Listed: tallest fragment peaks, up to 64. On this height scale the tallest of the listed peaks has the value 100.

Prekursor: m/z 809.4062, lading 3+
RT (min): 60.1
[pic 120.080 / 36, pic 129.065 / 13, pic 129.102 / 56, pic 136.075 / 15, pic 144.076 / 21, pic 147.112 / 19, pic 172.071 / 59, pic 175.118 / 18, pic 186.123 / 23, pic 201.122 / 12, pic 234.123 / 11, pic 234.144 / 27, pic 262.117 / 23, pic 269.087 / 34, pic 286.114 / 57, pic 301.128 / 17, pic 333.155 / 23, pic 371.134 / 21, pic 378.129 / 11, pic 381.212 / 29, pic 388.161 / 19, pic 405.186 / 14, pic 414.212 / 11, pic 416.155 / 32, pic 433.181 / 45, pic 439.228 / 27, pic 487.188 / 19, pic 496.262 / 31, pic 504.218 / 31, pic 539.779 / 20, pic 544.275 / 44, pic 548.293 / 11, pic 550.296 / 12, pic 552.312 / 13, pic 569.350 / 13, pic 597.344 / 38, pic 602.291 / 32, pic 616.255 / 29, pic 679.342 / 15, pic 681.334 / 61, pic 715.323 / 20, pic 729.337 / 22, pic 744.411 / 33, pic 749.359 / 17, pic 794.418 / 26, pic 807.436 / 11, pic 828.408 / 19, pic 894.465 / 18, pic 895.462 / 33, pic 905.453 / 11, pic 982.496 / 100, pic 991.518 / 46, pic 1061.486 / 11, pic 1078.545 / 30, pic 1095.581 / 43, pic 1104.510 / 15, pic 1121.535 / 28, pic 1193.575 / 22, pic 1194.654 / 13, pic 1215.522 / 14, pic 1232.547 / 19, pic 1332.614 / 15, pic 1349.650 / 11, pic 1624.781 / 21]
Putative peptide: (carb)-QNFALGKGDEEVISTLHYFSK
Confidence: 99%
Mods: carbamylation on the N-terminus
Backbone bonds with an ion: 16 of 20
Source protein: DCC-interacting protein 13-beta (APPL2, Q8NEU8)
Protein positions: 71-91
Species: Homo sapiens
Residues the ladder does not order: G6-K7, G8-E11
Marked peaks: Imm-F (120.080) | y_1-H2O (129.102) | Imm-Y (136.075) | a_1 (144.076) | y_1 (147.112) | b_1 (172.071) | int GK (186.123) | int IS (201.122) | int NF-CO (234.123) | y_2 (234.144) | int NF (262.117) | b_2-NH3 (269.087) | b_2 (286.114) | int HY (301.128) | int NFA (333.155) | y_3 (381.212) | a_3 (405.186) | int LHY (414.212) | b_3-NH3 (416.155) | b_3 (433.181) | y_7-H2O²⁺ (439.228) | b_4-NH3 (487.188) | b_4 (504.218) | y_9-NH3²⁺ (539.779) | y_4 (544.275) | y_9²⁺ (548.293) | y_5 (681.334) | y_6 (794.418) | y_7 (895.462) | y_16²⁺ (905.453) | y_8 (982.496) | y_9-NH3 (1078.545) | y_9 (1095.581) | y_10 (1194.654) | b_11-NH3 (1215.522) | b_11 (1232.547) | y_14 (1624.781)

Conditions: Source species: Homo sapiens. Sample conditions: clinical group: histologically normal; time: fetal; material: testis; extract: basic reversed-phase peptide fractionation; method: basic reversed-phase fractionation, LTQ Orbitrap Elite; fraction: 27. The enzyme used for digestion was trypsin. Acquired with HCD fragmentation.